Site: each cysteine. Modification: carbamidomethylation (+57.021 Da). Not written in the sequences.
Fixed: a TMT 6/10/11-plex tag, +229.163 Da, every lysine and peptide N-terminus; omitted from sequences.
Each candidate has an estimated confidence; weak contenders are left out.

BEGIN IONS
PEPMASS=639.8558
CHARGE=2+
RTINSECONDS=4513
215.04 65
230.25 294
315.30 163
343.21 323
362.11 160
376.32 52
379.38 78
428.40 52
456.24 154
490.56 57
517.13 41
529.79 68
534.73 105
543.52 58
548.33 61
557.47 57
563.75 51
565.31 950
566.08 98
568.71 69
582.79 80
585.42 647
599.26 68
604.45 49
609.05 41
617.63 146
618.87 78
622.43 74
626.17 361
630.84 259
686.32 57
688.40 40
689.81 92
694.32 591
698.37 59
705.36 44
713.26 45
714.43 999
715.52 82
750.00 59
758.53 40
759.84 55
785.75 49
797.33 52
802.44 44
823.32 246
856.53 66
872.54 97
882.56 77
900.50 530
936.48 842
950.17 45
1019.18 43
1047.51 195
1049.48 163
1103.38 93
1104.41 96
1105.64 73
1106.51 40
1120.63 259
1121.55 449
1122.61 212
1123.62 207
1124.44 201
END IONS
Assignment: ILEEWFGR (prob. 99%)
Modifications: only the fixed ones | Molecular formula: C58[13C]4H92N13[15N]O15 | Monoisotopic mass: 1277.6971 Da | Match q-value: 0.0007 | Protein's organism: Mus musculus | Observed mass: 1277.697 Da
Fragment matches: 714.43 = b4+ | 565.31 = y4+ | 936.48 = y7+ | 585.42 = b3+ | 694.32 = y5+ | 900.50 = b5+ | 343.21 = b1+ | 630.84 = prec-H2O++ | 823.32 = y6+ | 1047.51 = b6+ | 315.30 = a1+ | 362.11 = y3-NH3+ | 456.24 = b2+ | 872.54 = a5+ | 715.52 = b4+ 13C | 882.56 = b5-H2O+ | 215.04 = y2-NH3+ | 548.33 = y4-NH3+ | 557.47 = a3+ | 428.40 = a2+

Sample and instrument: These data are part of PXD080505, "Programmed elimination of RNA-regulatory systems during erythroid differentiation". The study's record names Homo sapiens and Mus musculus. Proteolysis was carried out with trypsin. Note that fragmentation was by CID. Fragment masses are of low resolution, good to about 0.5 m/z.